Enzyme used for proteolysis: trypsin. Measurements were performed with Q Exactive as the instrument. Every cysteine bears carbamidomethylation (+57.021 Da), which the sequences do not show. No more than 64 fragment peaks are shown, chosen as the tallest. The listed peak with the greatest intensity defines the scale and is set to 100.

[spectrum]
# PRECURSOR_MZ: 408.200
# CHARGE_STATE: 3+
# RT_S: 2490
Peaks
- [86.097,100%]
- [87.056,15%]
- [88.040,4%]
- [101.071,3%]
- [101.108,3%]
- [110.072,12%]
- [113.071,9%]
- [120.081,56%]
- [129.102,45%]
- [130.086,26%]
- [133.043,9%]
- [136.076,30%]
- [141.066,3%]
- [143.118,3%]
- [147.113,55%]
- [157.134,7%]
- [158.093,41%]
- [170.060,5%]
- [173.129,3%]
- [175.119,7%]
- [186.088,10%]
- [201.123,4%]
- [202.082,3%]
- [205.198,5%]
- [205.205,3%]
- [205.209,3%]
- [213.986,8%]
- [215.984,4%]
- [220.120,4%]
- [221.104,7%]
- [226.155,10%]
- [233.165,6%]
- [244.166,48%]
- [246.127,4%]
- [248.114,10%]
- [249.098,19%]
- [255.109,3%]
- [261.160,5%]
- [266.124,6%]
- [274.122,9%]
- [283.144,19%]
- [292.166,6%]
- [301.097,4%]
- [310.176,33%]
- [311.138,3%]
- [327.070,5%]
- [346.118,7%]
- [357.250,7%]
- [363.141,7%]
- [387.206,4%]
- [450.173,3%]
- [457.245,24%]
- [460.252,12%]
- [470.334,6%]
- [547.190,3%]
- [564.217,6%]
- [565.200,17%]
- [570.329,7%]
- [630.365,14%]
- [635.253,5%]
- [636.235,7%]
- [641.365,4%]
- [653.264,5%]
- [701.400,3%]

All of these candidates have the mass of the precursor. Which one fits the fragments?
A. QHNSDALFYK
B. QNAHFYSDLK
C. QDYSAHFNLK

A, which is QHNSDALFYK.

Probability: 0.99
Assignments: imm(L/I) (86.097), imm(F) (120.081), y1 (147.113), y1-H2O (129.102), y2 (310.176), imm(Y) (136.076), y1-NH3 (130.086), y3 (457.245), internal FY-CO (283.144), b2-NH3 (249.098), b5-NH3 (565.200), imm(N) (87.056), imm(H) (110.072), b2-H2O (248.114), y4 (570.329), b3-NH3 (363.141), b6-NH3 (636.235), b5-H2O (564.217), internal LF-CO (233.165), y2-H2O (292.166), b2 (266.124), internal LF (261.160), b6 (653.264), b6-H2O (635.253), imm(D) (88.040), y5 (641.365), a1 (101.071), imm(K) (101.108), internal FY (311.138), b4-NH3 (450.173), internal NS (202.082)